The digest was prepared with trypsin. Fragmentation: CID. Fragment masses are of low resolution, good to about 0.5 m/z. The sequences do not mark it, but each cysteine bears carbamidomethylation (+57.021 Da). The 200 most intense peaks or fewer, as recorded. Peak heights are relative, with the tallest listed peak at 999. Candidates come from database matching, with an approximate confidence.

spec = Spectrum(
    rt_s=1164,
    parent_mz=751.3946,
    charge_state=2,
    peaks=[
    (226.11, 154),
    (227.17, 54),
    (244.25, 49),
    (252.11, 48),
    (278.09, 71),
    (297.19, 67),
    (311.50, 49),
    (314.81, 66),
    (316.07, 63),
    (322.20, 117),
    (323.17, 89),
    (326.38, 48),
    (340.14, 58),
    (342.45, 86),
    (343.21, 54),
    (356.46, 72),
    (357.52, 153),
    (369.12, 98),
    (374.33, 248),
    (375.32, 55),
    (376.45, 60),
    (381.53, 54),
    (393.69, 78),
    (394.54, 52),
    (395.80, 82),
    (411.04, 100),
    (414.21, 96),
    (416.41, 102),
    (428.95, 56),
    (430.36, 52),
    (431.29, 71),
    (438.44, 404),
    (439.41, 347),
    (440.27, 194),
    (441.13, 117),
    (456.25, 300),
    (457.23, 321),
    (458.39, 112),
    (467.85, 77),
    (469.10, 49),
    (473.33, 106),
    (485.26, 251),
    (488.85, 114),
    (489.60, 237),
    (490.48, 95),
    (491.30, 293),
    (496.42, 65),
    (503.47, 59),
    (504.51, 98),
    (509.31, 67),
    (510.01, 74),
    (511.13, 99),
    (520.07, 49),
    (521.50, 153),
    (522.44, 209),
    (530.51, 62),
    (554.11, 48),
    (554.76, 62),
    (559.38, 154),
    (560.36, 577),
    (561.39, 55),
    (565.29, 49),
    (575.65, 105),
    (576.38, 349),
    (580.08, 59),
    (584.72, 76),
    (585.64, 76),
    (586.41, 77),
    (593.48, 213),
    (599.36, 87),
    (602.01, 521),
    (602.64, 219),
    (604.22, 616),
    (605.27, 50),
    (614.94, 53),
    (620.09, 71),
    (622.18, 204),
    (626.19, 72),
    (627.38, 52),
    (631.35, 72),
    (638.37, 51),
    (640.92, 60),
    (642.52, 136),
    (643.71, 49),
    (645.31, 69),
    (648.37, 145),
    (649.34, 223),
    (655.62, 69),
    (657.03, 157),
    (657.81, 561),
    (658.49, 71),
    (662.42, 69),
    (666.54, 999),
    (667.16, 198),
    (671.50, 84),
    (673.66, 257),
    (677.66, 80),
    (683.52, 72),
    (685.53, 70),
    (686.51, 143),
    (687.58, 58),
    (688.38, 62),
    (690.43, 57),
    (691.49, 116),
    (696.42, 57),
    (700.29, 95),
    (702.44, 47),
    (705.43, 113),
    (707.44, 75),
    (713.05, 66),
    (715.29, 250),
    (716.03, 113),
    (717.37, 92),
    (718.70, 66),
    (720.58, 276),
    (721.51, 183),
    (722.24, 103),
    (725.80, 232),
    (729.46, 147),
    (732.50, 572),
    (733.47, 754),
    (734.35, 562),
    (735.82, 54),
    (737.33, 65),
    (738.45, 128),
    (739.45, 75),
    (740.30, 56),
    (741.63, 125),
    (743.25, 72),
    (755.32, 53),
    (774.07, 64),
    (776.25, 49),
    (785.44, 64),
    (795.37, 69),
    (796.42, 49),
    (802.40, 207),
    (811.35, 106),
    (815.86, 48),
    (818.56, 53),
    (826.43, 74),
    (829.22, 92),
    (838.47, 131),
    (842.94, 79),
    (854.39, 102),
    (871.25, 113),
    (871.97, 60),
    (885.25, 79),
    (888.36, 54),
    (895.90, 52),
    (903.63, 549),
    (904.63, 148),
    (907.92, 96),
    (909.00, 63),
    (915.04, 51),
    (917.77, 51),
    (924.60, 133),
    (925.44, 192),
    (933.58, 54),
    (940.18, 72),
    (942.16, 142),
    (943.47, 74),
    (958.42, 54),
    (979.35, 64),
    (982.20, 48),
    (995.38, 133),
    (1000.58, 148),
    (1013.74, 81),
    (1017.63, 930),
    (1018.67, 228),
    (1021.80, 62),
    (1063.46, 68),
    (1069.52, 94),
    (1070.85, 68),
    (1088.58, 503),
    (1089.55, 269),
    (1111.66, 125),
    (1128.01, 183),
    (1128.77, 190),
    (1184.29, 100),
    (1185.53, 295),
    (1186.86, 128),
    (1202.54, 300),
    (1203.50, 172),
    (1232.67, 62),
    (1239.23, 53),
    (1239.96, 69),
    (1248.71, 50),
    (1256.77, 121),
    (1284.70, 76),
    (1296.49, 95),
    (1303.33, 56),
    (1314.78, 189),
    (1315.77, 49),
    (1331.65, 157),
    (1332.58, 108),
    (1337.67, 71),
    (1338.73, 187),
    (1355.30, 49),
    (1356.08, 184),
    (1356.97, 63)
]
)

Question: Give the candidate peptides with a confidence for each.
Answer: AVENANTEIADKVK 99%

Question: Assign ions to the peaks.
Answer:
* 374.33 = y3
* 375.32 = y3 isotope
* 414.21 = b4
* 485.26 = b5
* 560.36 = y5
* 561.39 = y5 isotope
* 599.36 = b6
* 602.01 = y11^2
* 666.54 = y12^2
* 700.29 = b7
* 716.03 = y13^2
* 785.44 = y7-17
* 802.40 = y7
* 811.35 = b8-18
* 903.63 = y8
* 904.63 = y8 isotope
* 925.44 = b9-17
* 1000.58 = y9-17
* 1017.63 = y9
* 1018.67 = y9 isotope
* 1088.58 = y10
* 1089.55 = y10 isotope
* 1202.54 = y11
* 1203.50 = y11 isotope
* 1331.65 = y12
* 1332.58 = y12 isotope
* 1337.67 = b13-18
* 1338.73 = b13-17

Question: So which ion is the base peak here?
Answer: The peak at m/z 666.54 is the ion y12^2, which here means the last 12 residues (ENANTEIADKVK), charge 2+.

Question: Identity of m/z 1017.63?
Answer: The peak at m/z 1017.63 belongs to y9, i.e. the last 9 residues (NTEIADKVK), charge 1+.

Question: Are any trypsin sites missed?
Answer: 1, C-terminal to K12.